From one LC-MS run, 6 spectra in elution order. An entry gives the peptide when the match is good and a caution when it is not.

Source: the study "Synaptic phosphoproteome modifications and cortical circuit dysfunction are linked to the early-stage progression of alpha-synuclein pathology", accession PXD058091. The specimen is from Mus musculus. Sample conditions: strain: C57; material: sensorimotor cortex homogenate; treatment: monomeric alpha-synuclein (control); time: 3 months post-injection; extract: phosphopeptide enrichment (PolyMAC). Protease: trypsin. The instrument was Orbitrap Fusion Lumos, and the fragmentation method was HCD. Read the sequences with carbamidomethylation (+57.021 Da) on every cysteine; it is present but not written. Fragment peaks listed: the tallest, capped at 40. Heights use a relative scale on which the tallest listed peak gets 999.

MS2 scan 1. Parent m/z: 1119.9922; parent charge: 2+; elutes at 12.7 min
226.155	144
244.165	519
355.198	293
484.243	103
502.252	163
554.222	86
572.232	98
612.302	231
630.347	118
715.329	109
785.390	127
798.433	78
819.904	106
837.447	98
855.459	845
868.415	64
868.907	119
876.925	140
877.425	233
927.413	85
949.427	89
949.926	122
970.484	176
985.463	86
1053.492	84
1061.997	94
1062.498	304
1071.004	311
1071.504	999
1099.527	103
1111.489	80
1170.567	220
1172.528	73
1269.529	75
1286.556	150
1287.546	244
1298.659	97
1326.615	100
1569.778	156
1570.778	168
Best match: ATTDNS(ph)PSSKAEDGPAKEEPK
Confidence: very high
Lower-ranked matches: -
Formula: C88H144N25O41P
Share of listed intensity explained: 63%
Order not fixed by the main ion series: A1-S6, P7-S9, P15-A16, P20-K21
Fragment assignments:
- y2 +PK, 244.17
- y4 +EE, 502.25
- y5 +K, 630.35
- y7 +PA, 798.43
- y8 +G, 855.46
- y9 +D, 970.48
- y10 +E, 1099.53
- y11 +A, 1170.57
- y12 +K, 1298.66
- y15 +PSS, 1569.78
- y15(2+), 785.39
- y2-H2O, 226.16
- y3-H2O, 355.20
- y4-H2O, 484.24
- y8-H2O, 837.45
- y16-H3PO4(2+), 819.90
- y17-H3PO4(2+), 876.93
- b6-H3PO4, 572.23
- b13-H3PO4, 1286.56
- b19-H3PO4(2+), 949.43
- parent-H3PO4(2+), 1071.00
- parent-NH3(2+), 1111.49
- y17-H3PO4(2+) iso1, 877.43
- b19-H3PO4(2+) iso1, 949.93
- y15 iso1, 1570.78

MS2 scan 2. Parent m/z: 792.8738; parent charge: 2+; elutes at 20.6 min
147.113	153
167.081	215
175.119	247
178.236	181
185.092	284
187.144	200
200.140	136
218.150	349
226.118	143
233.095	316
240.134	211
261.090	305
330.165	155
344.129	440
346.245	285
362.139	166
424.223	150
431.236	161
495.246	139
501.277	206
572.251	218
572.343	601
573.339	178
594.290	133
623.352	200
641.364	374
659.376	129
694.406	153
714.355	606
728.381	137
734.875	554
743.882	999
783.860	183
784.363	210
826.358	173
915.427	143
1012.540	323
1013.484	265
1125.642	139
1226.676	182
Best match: EMTLDQKS(ph)PEKAK
Confidence: very high
Lower-ranked matches: -
Formula: C63H110N17O26PS
Share of listed intensity explained: 51%
Order not fixed by the main ion series: E1-M2, L4-S8, P9-E10
Fragment assignments:
- y1 +K, 147.11
- y2 +A, 218.15
- y3 +K, 346.25
- y5 +PE, 572.34
- b2 +EM, 261.09
- b3 +T, 362.14
- y2-H2O, 200.14
- y6-H3PO4, 641.36
- y9-H3PO4, 1012.54
- y11-H3PO4, 1226.68
- b3-H2O, 344.13
- b8-H3PO4, 915.43
- a2, 233.10
- parent-H3PO4(2+), 743.88
- parent-H2O(2+), 783.86
- parent-NH3(2+), 784.36
- int TLD, 330.17

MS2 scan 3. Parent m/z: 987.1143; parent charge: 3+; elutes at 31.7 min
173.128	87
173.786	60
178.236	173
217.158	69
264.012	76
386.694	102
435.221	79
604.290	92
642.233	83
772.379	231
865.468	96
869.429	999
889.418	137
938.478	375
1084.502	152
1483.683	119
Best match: AKDQPDGTSLS(ph)PAQSPSQSQPPAACTPR
Confidence: very low
Lower-ranked matches: AKDQPDGTSLSPAQS(ph)PSQSQPPAACTPR, very low; AKDQPDGTS(ph)LSPAQSPSQSQPPAACTPR, very low; AKDQPDGTSLSPAQSPS(ph)QSQPPAACTPR, very low
These differ only in where the modification sits.
Fragment assignments, assuming the first:
- y5, 604.29
- y7 +PA, 772.38
- y7(2+), 386.69
- y8 +P, 869.43
- y8(2+), 435.22
- y14, 1483.68
- b18-H3PO4(2+), 889.42

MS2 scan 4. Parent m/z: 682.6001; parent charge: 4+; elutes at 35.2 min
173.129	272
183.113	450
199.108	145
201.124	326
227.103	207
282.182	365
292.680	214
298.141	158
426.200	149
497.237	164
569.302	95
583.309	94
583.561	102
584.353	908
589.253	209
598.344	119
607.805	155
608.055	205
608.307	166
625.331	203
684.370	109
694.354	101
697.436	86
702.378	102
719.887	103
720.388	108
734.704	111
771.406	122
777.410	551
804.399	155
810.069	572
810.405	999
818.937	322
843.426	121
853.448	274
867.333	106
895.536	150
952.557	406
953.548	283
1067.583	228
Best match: VTVPEAQAKS(ph)PTAGDKDGPTLPSKPR
Confidence: very high
Lower-ranked matches: -
Formula: C114H192N33O42P
Share of listed intensity explained: 79%
Order not fixed by the main ion series: V1-T2, P4-E5, A6-S10, P11-T12, G14-D15, P19-T20, P22-R26
Fragment assignments:
- y5, 584.35
- y5(2+), 292.68
- y6 +L, 697.44
- y8 +PT, 895.54
- y9 +G, 952.56
- y10 +D, 1067.58
- y11(2+) +K, 598.34
- y13(2+) +GD, 684.37
- y14(2+) +A, 719.89
- y16(2+) +PT, 818.94
- y21(3+), 734.70
- y23(3+) +PE, 810.07
- y23(4+), 607.81
- b2 +VT, 201.12
- y17-H3PO4(2+), 853.45
- b2-H2O, 183.11
- b3-H2O, 282.18
- a2, 173.13
- int PT, 199.11
- int PE, 227.10
- int PEA, 298.14
- int PEAQ, 426.20
- int PEAQA, 497.24
- int PEAQAK, 625.33
- y23(4+) iso1, 608.06
- y23(4+) iso2, 608.31
- y14(2+) iso1, 720.39
- y23(3+) iso1, 810.41

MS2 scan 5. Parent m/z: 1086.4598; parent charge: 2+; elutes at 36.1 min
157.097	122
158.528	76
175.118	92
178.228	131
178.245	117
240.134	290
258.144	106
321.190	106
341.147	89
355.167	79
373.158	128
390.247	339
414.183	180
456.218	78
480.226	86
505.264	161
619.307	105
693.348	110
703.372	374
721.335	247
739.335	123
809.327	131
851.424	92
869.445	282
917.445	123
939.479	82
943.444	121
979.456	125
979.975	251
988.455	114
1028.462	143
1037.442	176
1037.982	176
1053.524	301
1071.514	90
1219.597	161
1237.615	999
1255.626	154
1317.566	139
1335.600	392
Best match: MGPSSS(ph)PIPSPSPS(ph)PTDSKR
Confidence: low
Lower-ranked matches: MGPSS(ph)SPIPSPSPS(ph)PTDSKR, very low; MGPS(ph)SSPIPSPSPS(ph)PTDSKR, very low
These differ only in where the modification sits.
Fragment assignments, assuming the first:
- y1 +R, 175.12
- y3 +SK, 390.25
- y4 +D, 505.26
- y6 +PT, 703.37
- y12, 1335.60
- b4, 373.16
- y8-H3PO4, 869.45
- y9-NH3, 1037.44
- y10-H3PO4, 1053.52
- y12-H3PO4, 1237.62
- y12-H2O, 1317.57
- y12-H3PO4(2+), 619.31
- y18-H3PO4(2+), 943.44
- b8-H3PO4, 739.34

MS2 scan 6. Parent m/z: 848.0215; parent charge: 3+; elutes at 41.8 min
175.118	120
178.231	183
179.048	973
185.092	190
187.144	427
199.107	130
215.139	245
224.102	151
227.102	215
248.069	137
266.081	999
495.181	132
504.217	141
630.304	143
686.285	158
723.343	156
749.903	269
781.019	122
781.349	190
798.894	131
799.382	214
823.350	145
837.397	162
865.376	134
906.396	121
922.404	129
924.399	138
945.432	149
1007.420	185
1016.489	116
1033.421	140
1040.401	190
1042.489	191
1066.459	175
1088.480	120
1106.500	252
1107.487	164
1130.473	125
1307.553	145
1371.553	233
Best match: TLS(ph)QSSESGTLPSGPPGHTM(ox)EVSC
Confidence: very low
Lower-ranked matches: TLSQS(ph)SESGTLPSGPPGHTM(ox)EVSC, very low; TLSQSS(ph)ESGTLPSGPPGHTM(ox)EVSC, very low; TLSQSSES(ph)GTLPSGPPGHTM(ox)EVSC, very low
These differ only in where the modification sits.
Fragment assignments, assuming the first:
- y1 +C, 179.05
- y2 +S, 266.08
- y9, 1033.42
- y10 +P, 1130.47
- y13 +PSG, 1371.55
- y13(2+), 686.29
- y17(2+), 865.38
- b2 +TL, 215.14
- y2-H2O, 248.07
- y10-CH4SO, 1066.46
- b10-H2O, 1040.40
- a2, 187.14
- int PS, 185.09